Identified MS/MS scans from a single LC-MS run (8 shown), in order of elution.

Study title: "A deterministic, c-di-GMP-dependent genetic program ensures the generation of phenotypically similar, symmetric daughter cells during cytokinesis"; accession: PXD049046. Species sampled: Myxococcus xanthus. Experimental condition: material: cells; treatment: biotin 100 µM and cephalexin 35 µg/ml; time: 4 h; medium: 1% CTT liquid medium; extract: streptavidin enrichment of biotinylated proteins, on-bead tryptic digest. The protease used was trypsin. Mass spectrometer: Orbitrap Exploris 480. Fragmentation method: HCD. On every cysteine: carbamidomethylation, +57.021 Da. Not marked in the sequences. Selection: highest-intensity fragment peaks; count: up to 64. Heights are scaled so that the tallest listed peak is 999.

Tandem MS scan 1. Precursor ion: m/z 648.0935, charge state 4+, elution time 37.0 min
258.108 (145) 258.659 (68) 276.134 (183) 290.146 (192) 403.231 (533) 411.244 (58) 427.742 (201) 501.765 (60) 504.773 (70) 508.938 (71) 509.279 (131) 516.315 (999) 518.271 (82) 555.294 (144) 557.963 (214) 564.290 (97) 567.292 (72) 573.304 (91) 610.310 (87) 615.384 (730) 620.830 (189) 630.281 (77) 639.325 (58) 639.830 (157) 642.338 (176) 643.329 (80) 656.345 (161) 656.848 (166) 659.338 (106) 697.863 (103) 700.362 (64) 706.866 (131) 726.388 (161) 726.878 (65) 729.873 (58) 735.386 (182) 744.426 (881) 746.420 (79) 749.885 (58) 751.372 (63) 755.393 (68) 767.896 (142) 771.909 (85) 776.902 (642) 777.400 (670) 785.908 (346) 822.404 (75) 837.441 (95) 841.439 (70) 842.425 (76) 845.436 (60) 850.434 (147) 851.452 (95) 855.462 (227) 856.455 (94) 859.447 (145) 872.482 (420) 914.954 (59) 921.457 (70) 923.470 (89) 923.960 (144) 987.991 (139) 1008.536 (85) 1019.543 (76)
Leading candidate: RPEATSKVEELATGTFQEVILDR
Chance of being right: 99%
Labelled peaks: y2 = 290.15, y3 = 403.23, y4 = 516.32, y4^2+ = 258.66, y5 = 615.38, y6 = 744.43, y7 = 872.48, y8 = 1019.54, y11^2+ = 639.83, b5 = 555.29, b10^2+ = 564.29, b11^2+ = 620.83, b12^2+ = 656.35, b13^2+ = 706.87, b14^2+ = 735.39, b15^2+ = 785.91, b16^2+ = 859.45, b16^3+ = 573.30, b17^2+ = 923.47, b18^2+ = 987.99, y7-NH3 = 855.46, y7-H2O^2+ = 427.74, y8-NH3^2+ = 501.77, b13-H2O^2+ = 697.86, b14-H2O^2+ = 726.39, b14-NH3^2+ = 726.88, b15-H2O^2+ = 776.90, b15-NH3^2+ = 777.40, b16-H2O^2+ = 850.43, b17-NH3^2+ = 914.95, int QE = 258.11, int FQ = 276.13, b12^2+ isotope = 656.85

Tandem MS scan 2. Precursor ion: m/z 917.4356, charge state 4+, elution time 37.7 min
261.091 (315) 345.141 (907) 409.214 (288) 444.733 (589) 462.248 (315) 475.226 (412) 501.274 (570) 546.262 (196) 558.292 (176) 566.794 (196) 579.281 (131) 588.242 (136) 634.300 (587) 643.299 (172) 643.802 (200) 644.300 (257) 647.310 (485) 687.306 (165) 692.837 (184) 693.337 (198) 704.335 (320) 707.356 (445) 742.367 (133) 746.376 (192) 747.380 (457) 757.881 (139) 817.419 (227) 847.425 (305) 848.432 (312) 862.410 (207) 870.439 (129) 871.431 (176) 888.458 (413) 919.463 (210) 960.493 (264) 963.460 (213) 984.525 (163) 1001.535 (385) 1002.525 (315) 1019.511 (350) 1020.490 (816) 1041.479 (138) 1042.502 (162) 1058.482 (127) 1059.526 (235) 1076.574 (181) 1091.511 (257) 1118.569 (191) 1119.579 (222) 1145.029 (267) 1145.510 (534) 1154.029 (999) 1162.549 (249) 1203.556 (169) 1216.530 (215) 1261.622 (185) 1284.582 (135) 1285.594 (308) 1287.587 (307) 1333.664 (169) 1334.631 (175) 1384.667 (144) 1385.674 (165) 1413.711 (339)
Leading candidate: QYNQAVIALMEVPESETHMYGIAAGTDLGDGVMR
Chance of being right: 90%
Labelled peaks: y4 = 462.25, y6 = 634.30, y7 = 747.38, y8 = 862.41, y9 = 963.46, y10 = 1020.49, y11 = 1091.51, y11^2+ = 546.26, y12 = 1162.55, y22^2+ = 1154.03, y23^2+ = 1203.56, b6 = 704.34, b7 = 817.42, b8 = 888.46, b9 = 1001.54, b11 = 1261.62, y12-NH3 = 1145.51, y22-H2O^2+ = 1145.03, b5-NH3 = 588.24, b6-NH3 = 687.31, b8-H2O = 870.44, b8-NH3 = 871.43, b9-NH3 = 984.53, int ME = 261.09, int AGTD = 345.14

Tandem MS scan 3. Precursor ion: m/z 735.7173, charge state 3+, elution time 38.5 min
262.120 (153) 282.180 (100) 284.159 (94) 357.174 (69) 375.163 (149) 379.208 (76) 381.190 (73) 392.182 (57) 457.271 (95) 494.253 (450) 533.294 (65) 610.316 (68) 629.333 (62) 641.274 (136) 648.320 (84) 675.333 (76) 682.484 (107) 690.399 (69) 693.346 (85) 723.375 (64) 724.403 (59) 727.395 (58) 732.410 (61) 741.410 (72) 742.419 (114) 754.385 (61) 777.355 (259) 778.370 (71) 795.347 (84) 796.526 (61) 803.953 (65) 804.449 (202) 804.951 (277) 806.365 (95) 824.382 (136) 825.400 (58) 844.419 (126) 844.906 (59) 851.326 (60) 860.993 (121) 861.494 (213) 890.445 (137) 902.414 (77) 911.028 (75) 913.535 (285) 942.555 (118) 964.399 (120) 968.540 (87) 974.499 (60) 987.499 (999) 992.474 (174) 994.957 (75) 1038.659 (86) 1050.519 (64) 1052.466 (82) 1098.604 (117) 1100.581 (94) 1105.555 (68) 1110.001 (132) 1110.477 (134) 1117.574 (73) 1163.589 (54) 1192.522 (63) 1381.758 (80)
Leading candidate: TSIVEYMPALLPIEDADISK
Chance of being right: 90%
Labelled peaks: y5 = 533.29, y6 = 648.32, y7 = 777.36, y8 = 890.45, y9 = 987.50, y9^2+ = 494.25, y10 = 1100.58, y13 = 1381.76, b6 = 693.35, b7 = 824.38, b9 = 992.47, b10 = 1105.56, b3-H2O = 284.16, b6-H2O = 675.33, int PAL = 282.18, int VEY = 392.18, int PIEDAD = 641.27

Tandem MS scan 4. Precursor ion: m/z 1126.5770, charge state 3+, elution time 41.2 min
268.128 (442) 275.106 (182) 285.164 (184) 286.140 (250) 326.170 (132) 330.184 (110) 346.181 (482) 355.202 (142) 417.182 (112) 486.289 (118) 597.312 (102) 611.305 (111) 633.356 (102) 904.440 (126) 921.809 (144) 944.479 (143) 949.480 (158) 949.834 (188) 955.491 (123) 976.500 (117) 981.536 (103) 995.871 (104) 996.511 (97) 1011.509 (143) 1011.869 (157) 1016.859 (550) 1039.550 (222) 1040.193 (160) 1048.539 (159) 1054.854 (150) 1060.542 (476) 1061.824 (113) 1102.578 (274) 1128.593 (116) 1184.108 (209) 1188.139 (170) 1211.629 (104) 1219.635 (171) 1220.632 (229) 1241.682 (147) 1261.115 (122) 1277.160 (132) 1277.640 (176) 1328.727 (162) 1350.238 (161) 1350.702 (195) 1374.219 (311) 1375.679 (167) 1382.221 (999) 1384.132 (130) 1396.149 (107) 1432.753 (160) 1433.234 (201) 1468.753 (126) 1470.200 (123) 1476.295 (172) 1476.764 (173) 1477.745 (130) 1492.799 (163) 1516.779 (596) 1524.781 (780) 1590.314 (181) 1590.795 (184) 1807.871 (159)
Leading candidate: VVMPSTPLDAYGLLITACQEKNPVM[Oxidation]FLEPK
Chance of being right: 90%
Labelled peaks: y4 = 486.29, y5 = 633.36, y8 = 976.50, y15 = 1807.87, y15^2+ = 904.44, y19^2+ = 1102.58, y20^2+ = 1184.11, y21^2+ = 1219.64, y22^2+ = 1277.16, y24^2+ = 1382.22, y25^2+ = 1432.75, y27^2+ = 1524.78, y27^3+ = 1016.86, y28^2+ = 1590.31, b3 = 330.18, b10 = 1011.51, y3-H2O = 355.20, b6-H2O = 597.31, int PST-H2O = 268.13, int PST = 286.14, int PLD = 326.17, int MPST = 417.18, int PSTPLD = 611.31

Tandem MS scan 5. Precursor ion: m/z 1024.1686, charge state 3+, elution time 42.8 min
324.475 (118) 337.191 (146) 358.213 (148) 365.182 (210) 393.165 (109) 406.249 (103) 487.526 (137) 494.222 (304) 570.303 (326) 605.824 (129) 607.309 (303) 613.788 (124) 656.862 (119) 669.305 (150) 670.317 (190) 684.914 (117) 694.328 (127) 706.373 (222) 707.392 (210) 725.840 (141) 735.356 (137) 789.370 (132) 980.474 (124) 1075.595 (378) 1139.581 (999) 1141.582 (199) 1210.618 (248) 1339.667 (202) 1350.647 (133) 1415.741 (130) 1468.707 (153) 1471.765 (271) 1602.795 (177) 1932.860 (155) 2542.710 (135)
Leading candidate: LTDHLTCVGATGLEMGGFAPFLLAM[Oxidation]EFR
Chance of being right: 90%
Labelled peaks: y5 = 669.31, y9 = 1139.58, y9^2+ = 570.30, y10 = 1210.62, y10^2+ = 605.82, y13 = 1471.77, y14 = 1602.80, b12^2+ = 613.79, b13 = 1339.67, b14 = 1468.71, y9-CH4SO = 1075.60, b14-H2O^2+ = 725.84, int PFL = 358.21

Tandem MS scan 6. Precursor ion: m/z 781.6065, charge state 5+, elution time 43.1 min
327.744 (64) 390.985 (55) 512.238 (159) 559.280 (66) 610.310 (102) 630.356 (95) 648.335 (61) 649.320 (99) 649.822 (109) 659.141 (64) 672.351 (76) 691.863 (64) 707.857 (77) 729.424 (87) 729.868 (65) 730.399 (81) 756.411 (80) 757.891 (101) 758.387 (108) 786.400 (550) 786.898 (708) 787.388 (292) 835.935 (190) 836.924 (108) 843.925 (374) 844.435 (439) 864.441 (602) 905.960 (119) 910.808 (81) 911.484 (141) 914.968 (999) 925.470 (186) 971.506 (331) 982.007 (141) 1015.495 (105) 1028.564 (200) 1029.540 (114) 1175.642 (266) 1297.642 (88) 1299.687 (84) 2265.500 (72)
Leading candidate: TTVQEILKDFPEGLDYLITGVGTGGHITACAEELKK
Chance of being right: 90%
Labelled peaks: y11 = 1299.69, y14^2+ = 757.89, y15^2+ = 786.40, y16^2+ = 835.94, y17^2+ = 864.44, y18^2+ = 914.97, y18^3+ = 610.31, y19^2+ = 971.51, b5 = 559.28, b6 = 672.35, b9 = 1028.56, b10 = 1175.64, b13^2+ = 729.87, b15^2+ = 843.93, b16^2+ = 925.47, b17^2+ = 982.01, y18-H2O^2+ = 905.96, b18-H2O^2+ = 1029.54, int PEGLD = 512.24, y14^2+ isotope = 758.39, y15^2+ isotope = 786.90

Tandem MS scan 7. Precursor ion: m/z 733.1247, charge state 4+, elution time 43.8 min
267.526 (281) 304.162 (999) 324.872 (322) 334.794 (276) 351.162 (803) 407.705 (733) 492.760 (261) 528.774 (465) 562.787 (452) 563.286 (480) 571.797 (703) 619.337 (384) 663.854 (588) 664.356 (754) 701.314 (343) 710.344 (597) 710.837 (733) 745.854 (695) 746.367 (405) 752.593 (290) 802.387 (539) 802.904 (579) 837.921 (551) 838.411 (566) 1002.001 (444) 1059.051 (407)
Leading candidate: REFMHLLGASLALAGATACSTRPVDER
Chance of being right: 90%
Labelled peaks: y2 = 304.16, y13^2+ = 710.34, y14^2+ = 745.85, y15^2+ = 802.39, y16^2+ = 837.92, y20^2+ = 1002.00, b5 = 701.31, b5^2+ = 351.16, b6^2+ = 407.71, b8^2+ = 492.76, b10^2+ = 571.80, b12^2+ = 663.85, b10-H2O^2+ = 562.79, b10-NH3^2+ = 563.29, b11-H2O^2+ = 619.34, b12^2+ isotope = 664.36

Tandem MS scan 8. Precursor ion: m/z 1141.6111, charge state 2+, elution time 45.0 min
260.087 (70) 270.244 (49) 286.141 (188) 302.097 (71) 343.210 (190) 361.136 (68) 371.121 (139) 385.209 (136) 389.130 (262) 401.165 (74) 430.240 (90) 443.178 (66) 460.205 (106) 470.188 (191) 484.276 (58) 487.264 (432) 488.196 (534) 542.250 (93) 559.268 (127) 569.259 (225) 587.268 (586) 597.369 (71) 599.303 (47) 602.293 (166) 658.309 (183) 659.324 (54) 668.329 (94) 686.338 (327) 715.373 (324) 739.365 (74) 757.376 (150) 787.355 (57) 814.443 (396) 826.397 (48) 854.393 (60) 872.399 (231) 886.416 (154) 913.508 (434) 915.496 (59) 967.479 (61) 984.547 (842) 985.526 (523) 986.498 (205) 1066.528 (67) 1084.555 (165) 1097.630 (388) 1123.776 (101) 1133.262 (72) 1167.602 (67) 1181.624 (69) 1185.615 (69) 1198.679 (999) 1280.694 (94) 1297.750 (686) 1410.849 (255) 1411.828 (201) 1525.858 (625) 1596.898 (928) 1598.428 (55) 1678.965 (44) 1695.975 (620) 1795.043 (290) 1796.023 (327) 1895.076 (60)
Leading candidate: SDGEVVVADLVTLAVVLDGSPAR
Chance of being right: 99%
Labelled peaks: y3 = 343.21, y4 = 430.24, y5 = 487.26, y6 = 602.29, y7 = 715.37, y8 = 814.44, y9 = 913.51, y10 = 984.55, y11 = 1097.63, y12 = 1198.68, y13 = 1297.75, y14 = 1410.85, y15 = 1525.86, y16 = 1596.90, y17 = 1695.98, y18 = 1795.04, b3 = 260.09, b4 = 389.13, b5 = 488.20, b6 = 587.27, b7 = 686.34, b8 = 757.38, b9 = 872.40, b11 = 1084.56, b12 = 1185.62, y17-NH3 = 1678.97, b4-H2O = 371.12, b5-H2O = 470.19, b6-H2O = 569.26, b7-H2O = 668.33, b8-H2O = 739.37, b9-H2O = 854.39, b10-H2O = 967.48, b11-H2O = 1066.53, b12-H2O = 1167.60, b13-H2O = 1280.69, a4 = 361.14, a5 = 460.21, int GEV = 286.14, int DGE = 302.10, int GEVV = 385.21, int DGEV = 401.17